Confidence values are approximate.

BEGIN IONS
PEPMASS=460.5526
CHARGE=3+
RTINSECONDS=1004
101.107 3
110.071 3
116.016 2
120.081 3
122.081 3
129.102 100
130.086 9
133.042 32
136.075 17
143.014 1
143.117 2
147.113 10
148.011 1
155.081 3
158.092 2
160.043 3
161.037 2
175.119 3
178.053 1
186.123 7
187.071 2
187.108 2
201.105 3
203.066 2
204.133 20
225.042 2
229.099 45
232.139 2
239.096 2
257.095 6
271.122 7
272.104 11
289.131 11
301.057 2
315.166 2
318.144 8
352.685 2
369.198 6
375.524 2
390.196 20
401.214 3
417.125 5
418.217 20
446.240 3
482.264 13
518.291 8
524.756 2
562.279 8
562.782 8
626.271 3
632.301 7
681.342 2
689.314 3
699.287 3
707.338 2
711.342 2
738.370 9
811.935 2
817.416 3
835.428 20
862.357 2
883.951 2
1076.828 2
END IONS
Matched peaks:
147.113 → y1
204.133 → y2
390.196 → y4
518.291 → y5
738.370 → y7
835.428 → y8
418.217 → y8^2
482.264 → y9^2
562.279 → y10^2
257.095 → b2
417.125 → b3
699.287 → b6
862.357 → b7
129.102 → y1-H2O
130.086 → y1-NH3
186.123 → y2-H2O
187.108 → y2-NH3
315.166 → y3-H2O
817.416 → y8-H2O
116.016 → a1
229.099 → a2
155.081 → int. PG
187.071 → int. GE
289.131 → int. C(cam)K
318.144 → int. PGY
446.240 → int. KPGY
632.301 → int. PGYKGE
101.107 → K immonium
133.042 → C(cam) immonium
136.075 → Y immonium
562.782 → y10^2 iso1
Putative peptide: C(pyrocam)LC(cam)KPGYKGEGK (favoured)
Precursor neutral mass: 1378.636 Da

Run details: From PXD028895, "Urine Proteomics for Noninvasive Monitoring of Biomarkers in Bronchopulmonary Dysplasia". In terms of species, the sample is from Homo sapiens. Experimental condition: material: urine; time: within 72 hours of birth; extract: MStern Blotting tryptic digest. The digestion used trypsin. Spectra were recorded on Q Exactive using HCD fragmentation.